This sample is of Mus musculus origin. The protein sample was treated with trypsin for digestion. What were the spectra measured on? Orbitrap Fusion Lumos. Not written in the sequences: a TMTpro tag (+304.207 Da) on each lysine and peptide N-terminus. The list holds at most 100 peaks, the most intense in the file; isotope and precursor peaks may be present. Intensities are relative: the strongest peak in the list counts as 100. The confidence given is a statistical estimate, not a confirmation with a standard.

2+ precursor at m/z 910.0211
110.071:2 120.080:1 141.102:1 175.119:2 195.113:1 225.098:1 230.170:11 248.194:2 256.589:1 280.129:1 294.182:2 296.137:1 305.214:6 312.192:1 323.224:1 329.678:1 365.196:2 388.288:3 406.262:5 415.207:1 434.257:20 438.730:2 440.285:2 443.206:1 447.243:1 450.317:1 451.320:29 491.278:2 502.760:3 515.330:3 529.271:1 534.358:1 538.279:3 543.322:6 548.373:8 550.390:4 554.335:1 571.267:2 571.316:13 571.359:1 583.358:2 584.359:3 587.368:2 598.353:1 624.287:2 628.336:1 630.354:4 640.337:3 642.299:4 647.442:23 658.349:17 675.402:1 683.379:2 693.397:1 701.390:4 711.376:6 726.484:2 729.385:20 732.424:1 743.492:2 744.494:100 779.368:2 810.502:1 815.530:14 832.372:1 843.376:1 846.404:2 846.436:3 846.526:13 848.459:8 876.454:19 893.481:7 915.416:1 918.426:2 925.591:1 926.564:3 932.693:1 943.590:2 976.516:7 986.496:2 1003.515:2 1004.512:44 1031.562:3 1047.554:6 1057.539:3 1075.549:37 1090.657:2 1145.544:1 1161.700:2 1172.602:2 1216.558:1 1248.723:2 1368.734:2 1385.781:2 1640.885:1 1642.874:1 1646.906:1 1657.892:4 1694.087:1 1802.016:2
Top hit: EHSAFQAPPVK
Confidence: high
PTMs: only the fixed ones | Molecular formula: C71[13C]14H133N17[15N]4O22 | Intensity explained: 78% | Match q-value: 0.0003 | Taxon: Mus musculus | Neutral mass: 1818.028 Da | Order not fixed by the main ion series: none
Assigned peaks: 451.320 is y1, 550.390 is y2, 647.442 is y3, 744.494 is y4, 815.530 is y5, 943.590 is y6, 1090.657 is y7, 1161.700 is y8, 1248.723 is y9, 1385.781 is y10, 693.397 is y10²⁺, 434.257 is b1, 571.316 is b2, 658.349 is b3, 729.385 is b4, 876.454 is b5, 438.730 is b5²⁺, 1004.512 is b6, 502.760 is b6²⁺, 1075.549 is b7, 538.279 is b7²⁺, 1172.602 is b8, 1368.734 is b10, 726.484 is y4-H2O, 926.564 is y6-NH3, 640.337 is b3-H2O, 711.376 is b4-H2O, 986.496 is b6-H2O, 1057.539 is b7-H2O, 529.271 is b7-H2O²⁺, 406.262 is a1, 543.322 is a2, 630.354 is a3, 701.390 is a4, 848.459 is a5, 976.516 is a6, 1047.554 is a7, 195.113 is internal-PP, 225.098 is internal-HS, 294.182 is internal-PPV, 296.137 is internal-HSA, 443.206 is internal-HSAF, 110.071 is immonium H, 120.080 is immonium F, 305.214 is tag ion